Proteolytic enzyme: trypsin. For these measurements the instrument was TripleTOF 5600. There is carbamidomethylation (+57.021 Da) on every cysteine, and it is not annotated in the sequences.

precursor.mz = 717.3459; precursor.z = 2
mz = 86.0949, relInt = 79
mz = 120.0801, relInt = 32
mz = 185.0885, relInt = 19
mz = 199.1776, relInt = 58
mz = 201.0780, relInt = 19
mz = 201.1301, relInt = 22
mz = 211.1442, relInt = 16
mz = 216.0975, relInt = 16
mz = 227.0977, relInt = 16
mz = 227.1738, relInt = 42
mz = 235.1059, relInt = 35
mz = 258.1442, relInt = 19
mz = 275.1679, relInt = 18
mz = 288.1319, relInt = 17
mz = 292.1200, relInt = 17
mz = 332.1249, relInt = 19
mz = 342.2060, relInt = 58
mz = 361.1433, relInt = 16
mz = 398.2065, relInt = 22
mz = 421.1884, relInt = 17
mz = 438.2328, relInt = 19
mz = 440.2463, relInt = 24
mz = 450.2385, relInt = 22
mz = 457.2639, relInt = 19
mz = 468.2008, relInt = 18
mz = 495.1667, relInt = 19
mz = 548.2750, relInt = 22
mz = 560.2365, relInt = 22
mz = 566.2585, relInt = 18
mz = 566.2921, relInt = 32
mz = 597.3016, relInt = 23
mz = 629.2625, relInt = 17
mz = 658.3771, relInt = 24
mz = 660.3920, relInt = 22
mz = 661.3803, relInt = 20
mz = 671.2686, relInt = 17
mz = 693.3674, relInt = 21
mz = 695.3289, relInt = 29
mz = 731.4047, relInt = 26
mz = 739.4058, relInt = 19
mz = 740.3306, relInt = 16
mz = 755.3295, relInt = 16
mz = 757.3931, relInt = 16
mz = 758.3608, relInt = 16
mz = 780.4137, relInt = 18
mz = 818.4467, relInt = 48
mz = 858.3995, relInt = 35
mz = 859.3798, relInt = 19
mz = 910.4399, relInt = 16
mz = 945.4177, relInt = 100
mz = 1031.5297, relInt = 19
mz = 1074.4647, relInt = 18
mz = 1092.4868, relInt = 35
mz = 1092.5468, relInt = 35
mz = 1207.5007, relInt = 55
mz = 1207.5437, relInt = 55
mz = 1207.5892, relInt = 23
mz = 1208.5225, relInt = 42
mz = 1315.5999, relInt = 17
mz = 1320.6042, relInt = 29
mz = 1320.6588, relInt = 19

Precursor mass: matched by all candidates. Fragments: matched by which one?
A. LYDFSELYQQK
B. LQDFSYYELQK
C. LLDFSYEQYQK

C fits best. Ion matches (b and y): 4 for A, 2 for B and 11 for C.

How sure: high, 99%
Fragment annotation: 86.09: immonium L/I | 120.08: immonium F | 199.18: a2 | 227.17: b2 | 235.11: int FS | 258.14: y2-17 | 275.17: y2 | 342.21: b3 | 421.19: y6-17(2+) | 438.23: y3 | 566.29: y4 | 695.33: y5 | 858.40: y6 | 945.42: y7 | 1092.49: y8 | 1207.54: y9 | 1320.60: y10